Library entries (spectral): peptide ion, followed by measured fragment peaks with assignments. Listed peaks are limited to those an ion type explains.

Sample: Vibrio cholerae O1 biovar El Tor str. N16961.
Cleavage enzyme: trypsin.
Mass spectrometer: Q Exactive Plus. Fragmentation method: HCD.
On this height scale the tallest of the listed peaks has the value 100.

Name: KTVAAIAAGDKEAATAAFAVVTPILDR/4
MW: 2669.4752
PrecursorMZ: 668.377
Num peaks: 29
120.080 100 immonium F
171.112 4 int. VA
171.148 3 int. VV-CO
173.127 10 int. TV-CO
175.118 21 y1
183.112 3 int. TV-H2O
185.127 3 int. AI
199.143 3 int. VV
201.123 11 int. TV
219.112 4 int. AF
290.148 4 y2
307.186 12 y5^2+
403.228 6 y3
471.291 12 b5
516.309 5 y4
584.376 26 b6
613.365 83 y5
655.405 12 b7
691.370 4 b15-NH3^2+
714.413 78 y6
726.442 13 b8
735.397 11 b16^2+
761.907 4 b17-H2O^2+
770.913 38 b17^2+
813.479 75 y7
844.447 9 b18^2+
879.963 4 b19^2+
912.542 26 y8
983.574 10 y9
Estimated confidence: 99%

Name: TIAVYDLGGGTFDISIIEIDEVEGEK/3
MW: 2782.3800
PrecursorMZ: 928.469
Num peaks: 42
120.080 32 immonium F
129.101 10 y1-H2O
130.085 10 y1-NH3
136.074 16 immonium Y
143.116 7 int. AV-CO
147.112 17 y1
171.112 6 int. AV
173.127 10 int. IS-CO
187.142 49 a2
201.121 20 int. IS
215.137 55 b2
229.116 9 int. DL
243.131 17 int. IE
245.074 8 int. DE
286.173 63 b3
333.173 44 y3
356.214 6 int. IIE
357.246 13 a4
358.157 8 int. EID
367.228 8 b4-H2O
385.241 30 b4
444.205 9 y4-H2O
449.196 7 int. AVYD
462.215 29 y4
530.290 6 b5-H2O
548.307 5 b5
561.282 28 y5
645.318 10 b6-H2O
663.331 18 b6
690.321 23 y6
758.406 15 b7-H2O
776.406 11 b7
805.349 69 y7
833.424 8 b8
872.438 7 b9-H2O
918.431 69 y8
1029.473 13 y9-H2O
1047.475 98 y9
1160.558 100 y10
1273.647 21 y11
1310.612 20 b13
1360.674 37 y12
Estimated confidence: 99%